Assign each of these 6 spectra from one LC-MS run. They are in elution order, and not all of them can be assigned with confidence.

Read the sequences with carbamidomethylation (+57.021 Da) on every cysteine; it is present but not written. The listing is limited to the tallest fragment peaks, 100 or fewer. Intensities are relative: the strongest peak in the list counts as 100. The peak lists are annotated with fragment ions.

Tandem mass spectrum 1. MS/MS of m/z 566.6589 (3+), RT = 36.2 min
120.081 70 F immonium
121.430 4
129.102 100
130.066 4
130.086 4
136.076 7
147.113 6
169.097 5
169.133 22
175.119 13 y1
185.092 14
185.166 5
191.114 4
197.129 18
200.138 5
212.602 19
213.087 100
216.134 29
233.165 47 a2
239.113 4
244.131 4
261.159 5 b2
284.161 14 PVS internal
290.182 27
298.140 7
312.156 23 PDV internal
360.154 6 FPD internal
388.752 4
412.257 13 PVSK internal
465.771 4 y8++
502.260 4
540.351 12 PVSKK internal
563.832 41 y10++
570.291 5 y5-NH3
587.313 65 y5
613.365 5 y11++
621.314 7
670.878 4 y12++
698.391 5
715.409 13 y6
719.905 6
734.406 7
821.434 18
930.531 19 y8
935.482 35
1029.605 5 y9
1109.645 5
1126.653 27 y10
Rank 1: IFPDVPVSKKP[Oxidation]AEVR
Posterior probability: 0.55

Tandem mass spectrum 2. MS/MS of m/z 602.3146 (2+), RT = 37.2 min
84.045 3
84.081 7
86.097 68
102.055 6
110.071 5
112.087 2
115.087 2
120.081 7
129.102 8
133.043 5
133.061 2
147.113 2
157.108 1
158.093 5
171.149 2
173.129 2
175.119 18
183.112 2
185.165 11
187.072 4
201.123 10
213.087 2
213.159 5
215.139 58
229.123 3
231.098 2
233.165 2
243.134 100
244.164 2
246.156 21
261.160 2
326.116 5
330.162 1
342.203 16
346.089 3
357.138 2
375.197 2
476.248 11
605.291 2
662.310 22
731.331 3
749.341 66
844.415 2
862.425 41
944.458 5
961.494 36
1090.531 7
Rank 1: unassigned

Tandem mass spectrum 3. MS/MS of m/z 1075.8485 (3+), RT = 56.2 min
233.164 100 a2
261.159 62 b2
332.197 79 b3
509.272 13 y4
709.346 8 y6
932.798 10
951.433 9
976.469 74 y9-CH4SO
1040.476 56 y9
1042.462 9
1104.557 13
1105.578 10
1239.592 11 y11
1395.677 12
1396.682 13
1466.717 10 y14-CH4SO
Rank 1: FIAVEDDEFKQAQTAAGYAKPM[Oxidation]SAEYQAK at M+2
Posterior probability: 0.50
Not ruled out: FIAVEDDEFKQAQTAAGYAKP[Oxidation]MSAEYQAK at M+2 (0.10)
The doubt is over which residue is modified.

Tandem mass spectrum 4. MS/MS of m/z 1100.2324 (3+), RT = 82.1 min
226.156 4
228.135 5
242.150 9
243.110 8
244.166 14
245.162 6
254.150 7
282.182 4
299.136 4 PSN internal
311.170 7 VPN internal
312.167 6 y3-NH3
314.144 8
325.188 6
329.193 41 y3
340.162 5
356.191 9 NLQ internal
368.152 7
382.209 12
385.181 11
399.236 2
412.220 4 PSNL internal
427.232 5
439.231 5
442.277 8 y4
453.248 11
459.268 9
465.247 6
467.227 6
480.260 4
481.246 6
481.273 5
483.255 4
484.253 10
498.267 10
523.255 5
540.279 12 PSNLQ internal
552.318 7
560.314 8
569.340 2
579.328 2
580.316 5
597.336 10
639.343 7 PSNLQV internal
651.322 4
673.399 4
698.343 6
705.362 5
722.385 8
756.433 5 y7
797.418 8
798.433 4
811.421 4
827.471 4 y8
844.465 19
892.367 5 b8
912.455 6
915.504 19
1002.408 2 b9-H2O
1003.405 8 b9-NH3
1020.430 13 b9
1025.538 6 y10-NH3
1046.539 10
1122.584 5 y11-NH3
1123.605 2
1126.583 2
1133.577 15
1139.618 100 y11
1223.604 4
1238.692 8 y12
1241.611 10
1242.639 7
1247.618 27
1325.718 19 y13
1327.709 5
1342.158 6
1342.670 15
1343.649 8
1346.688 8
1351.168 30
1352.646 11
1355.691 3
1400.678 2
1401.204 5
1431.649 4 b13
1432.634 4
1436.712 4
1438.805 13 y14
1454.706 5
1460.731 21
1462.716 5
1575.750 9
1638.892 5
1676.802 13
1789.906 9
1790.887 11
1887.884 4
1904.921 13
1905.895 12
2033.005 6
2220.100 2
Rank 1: LDDGTENFQPSNLQVTVISVPNTATNVIPGR at M+2
Posterior probability: 0.85
Not ruled out: LDDGTENFQPSN[Deamidated]LQVTVISVPNTATNVIPGR at M+1 (0.05)
The extra dalton could be deamidation or an isotope peak.

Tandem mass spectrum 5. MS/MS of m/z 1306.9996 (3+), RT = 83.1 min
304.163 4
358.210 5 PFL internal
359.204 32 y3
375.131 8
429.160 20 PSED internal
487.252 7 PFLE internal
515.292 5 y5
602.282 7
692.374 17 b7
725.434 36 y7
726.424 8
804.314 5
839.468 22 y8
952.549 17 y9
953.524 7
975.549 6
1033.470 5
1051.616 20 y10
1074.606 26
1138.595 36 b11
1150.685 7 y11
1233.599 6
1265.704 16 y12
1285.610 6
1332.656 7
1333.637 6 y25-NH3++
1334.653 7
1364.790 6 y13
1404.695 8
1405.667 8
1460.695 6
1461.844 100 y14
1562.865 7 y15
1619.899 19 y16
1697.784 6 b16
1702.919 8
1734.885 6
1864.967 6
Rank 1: HGNKGVVSM[Oxidation]IVPSEDMPFLEDGTPVDVVLNPLGVPSR at M+1
Posterior probability: 0.85

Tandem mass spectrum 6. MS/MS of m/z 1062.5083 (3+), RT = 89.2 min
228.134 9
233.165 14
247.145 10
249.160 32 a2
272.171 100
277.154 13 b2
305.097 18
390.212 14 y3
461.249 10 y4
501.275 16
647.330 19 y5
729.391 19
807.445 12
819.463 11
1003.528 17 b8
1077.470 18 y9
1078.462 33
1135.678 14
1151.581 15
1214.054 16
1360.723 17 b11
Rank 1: YLEDLVNRFPIVSIEDGM[Oxidation]AEDDWAGWK at M+1
Posterior probability: 0.85

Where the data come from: Origin (species): Hyphomicrobium sp. MC8b. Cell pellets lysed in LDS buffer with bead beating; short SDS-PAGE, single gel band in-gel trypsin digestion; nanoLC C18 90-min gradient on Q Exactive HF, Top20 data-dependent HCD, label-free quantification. Experimental condition: strain: MC8b; material: cells; medium: mineral minimal medium; time: exponential phase; genome: PRJEB40967. Peptides were produced with trypsin as the protease. These spectra were measured on Q Exactive HF.